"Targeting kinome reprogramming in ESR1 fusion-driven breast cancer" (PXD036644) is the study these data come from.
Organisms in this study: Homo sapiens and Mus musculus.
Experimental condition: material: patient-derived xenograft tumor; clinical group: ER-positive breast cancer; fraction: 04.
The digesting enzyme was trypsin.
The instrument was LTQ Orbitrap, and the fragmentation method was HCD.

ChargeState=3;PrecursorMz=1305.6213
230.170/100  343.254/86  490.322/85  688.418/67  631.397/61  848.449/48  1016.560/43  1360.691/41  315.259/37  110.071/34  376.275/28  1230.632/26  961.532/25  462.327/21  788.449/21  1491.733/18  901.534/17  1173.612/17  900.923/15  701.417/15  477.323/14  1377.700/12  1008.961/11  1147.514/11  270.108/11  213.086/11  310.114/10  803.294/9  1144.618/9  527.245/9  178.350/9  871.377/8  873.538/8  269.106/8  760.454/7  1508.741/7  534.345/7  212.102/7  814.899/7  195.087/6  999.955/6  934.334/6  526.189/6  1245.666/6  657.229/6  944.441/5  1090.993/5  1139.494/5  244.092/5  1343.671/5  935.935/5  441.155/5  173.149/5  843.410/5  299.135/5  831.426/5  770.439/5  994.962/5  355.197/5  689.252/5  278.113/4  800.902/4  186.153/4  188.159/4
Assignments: y1 +K[TMT6plex] 376.275, y2 +T 477.323, y3 +G 534.345, y4 +P 631.397, y5 +G 688.418, y6 +C[Carbamidomethyl] 848.449, y7 +I 961.532, y9 +PD 1173.612, y10 +G 1230.632, y11 +F 1377.700, y12 +M 1508.741, b1 +[TMT6plex]-L 343.254, b2 +F 490.322, b4 +PN 701.417, b5 +S 788.449, b6 +L 901.534, b7 +D 1016.560, b8 +Q 1144.618, b9 +T 1245.666, b10 +D 1360.691, b11 +M 1491.733, b12²⁺ +H 814.899, b13²⁺ +G 843.410, b14²⁺ +D 900.923, b15²⁺ +S 944.441, b16²⁺ +E 1008.961, b18²⁺ +YN 1147.514, y6-NH3 831.426, b5-H2O 770.439, b10-NH3 1343.671, b15-NH3²⁺ 935.935, b16-H2O²⁺ 999.955, a1 315.259, a2 462.327, a5 760.454, a6 873.538, internal HG 195.087, internal PN 212.102, internal PD 213.086, internal DQ 244.092, internal MH 269.106, internal GPD 270.108, internal YN 278.113, internal PNS 299.135, internal HGD 310.114, internal DMHG 441.155, internal PNSLD 527.245, immonium H 110.071, intact tag 230.170
Candidate sequences:
1) [TMT6plex]-LFPNSLDQTDMHGDSEYNIMFGPDIC[Carbamidomethyl]GPGTK[TMT6plex] 0.99
Modifications: a TMT 6/10/11-plex tag on the N-terminus, carbamidomethylation on C26 and a TMT 6/10/11-plex tag on K31
Elemental formula: C165[13C]8H262N40[15N]2O55S3
Calculated monoisotopic mass: 3913.8367 Da
Mass error: +1.4 ppm
Explained intensity: 92%
Bond coverage: 27 of 30
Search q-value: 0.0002
From protein: Calreticulin (CALR, P27797)
Measured neutral mass: 3913.842 Da